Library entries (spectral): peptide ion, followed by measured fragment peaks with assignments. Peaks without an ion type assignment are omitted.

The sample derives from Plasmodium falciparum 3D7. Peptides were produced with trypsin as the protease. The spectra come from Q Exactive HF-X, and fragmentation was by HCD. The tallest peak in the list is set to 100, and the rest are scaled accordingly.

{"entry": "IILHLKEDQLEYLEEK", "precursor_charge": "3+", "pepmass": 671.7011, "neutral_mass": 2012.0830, "msms": [[147.113, 39, "y1"], [199.181, 100, "a2"], [227.176, 57, "b2"], [364.234, 23, "internal-ILH"], [387.189, 16, "y3-H2O"], [405.198, 12, "y3"], [477.321, 10, "b4"], [518.285, 20, "y4"], [590.405, 11, "b5"], [596.312, 9, "y14+++"], [681.346, 37, "y5"], [739.406, 15, "b12-H2O++"], [768.896, 12, "y12++"], [810.391, 33, "y6"], [837.420, 29, "y13++"], [923.471, 21, "y7"], [1295.604, 9, "y10"], [1423.677, 8, "y11"], [1536.776, 10, "y12"], [1537.768, 11, "y12 isotope"]]}
Estimated probability: 0.99

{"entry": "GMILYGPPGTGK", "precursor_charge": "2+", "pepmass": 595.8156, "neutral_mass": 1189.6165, "msms": [[84.081, 14, "imm K-NH3"], [86.097, 100, "imm L/I"], [129.103, 29, "y1-H2O"], [136.076, 36, "imm Y"], [189.070, 20, "b2"], [227.176, 8, "internal-IL"], [302.154, 28, "b3"], [415.239, 4, "b4"], [459.256, 6, "y5"], [556.311, 24, "y6"], [613.333, 32, "y7"], [776.395, 28, "y8"], [889.474, 12, "y9"], [1002.552, 2, "y10"]]}
Estimated probability: 0.99